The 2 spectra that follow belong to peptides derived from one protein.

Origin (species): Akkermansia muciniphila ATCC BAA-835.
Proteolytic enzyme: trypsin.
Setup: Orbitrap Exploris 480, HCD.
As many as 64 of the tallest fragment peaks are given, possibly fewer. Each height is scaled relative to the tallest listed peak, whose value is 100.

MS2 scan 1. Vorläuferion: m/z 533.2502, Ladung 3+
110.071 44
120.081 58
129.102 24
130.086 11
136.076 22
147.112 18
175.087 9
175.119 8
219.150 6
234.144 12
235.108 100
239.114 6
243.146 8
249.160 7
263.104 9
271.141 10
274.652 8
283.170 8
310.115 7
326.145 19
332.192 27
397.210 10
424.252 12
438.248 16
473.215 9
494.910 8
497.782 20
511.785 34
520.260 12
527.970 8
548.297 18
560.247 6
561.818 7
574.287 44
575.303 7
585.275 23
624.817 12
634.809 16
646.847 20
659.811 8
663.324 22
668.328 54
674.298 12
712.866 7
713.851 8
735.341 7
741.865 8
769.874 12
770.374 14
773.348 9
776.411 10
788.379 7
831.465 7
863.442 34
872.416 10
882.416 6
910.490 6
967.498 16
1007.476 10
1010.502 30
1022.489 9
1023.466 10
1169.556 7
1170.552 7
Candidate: DFSTHFSLDNMRK (good)
Identified fragments: 147.112 y1+, 548.297 y4+, 274.652 y4++, 663.324 y5+, 776.411 y6+, 863.442 y7+, 1010.502 y8+, 574.287 y9++, 624.817 y10++, 668.328 y11++, 741.865 y12++, 494.910 y12+++, 263.104 b2+, 129.102 y1-H2O+, 130.086 y1-NH3+, 659.811 y11-NH3++, 235.108 a2+, 239.114 internal TH, 326.145 internal STH, 473.215 internal FSTH, 110.071 immonium H, 120.081 immonium F

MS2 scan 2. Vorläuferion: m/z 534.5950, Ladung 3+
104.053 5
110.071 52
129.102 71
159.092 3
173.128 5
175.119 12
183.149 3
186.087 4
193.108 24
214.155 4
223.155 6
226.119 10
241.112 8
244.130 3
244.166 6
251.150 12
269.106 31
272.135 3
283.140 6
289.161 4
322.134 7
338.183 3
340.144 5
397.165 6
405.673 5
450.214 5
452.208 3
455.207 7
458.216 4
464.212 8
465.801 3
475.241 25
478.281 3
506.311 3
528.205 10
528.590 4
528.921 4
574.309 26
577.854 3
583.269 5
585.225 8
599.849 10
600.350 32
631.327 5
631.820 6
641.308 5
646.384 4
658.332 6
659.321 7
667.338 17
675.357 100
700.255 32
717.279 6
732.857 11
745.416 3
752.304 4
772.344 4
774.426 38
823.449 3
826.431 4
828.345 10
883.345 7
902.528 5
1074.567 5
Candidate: HMAGMGDKVTVWNR (firm)
Identified fragments: 175.119 y1+, 289.161 y2+, 475.241 y3+, 574.309 y4+, 675.357 y5+, 338.183 y5++, 774.426 y6+, 902.528 y7+, 1074.567 y9+, 631.820 y11++, 667.338 y12++, 732.857 y13++, 269.106 b2+, 340.144 b3+, 397.165 b4+, 528.205 b5+, 585.225 b6+, 700.255 b7+, 828.345 b8+, 464.212 b9++, 272.135 y2-NH3+, 458.216 y3-NH3+, 658.332 y5-NH3+, 322.134 b3-H2O+, 405.673 b8-H2O++, 455.207 b9-H2O++, 241.112 a2+, 528.590 parent-H2O+++, 528.921 parent-NH3+++, 244.130 internal DK, 104.053 immonium M, 110.071 immonium H, 159.092 immonium W

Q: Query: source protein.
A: 6-phosphogluconate dehydrogenase NAD-binding (Amuc_1944, B2UNP1).

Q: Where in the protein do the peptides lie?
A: HMAGMGDKVTVWNR (30-43), DFSTHFSLDNMRK (229-241).

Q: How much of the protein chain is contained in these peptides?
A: 27/288 residues (9%).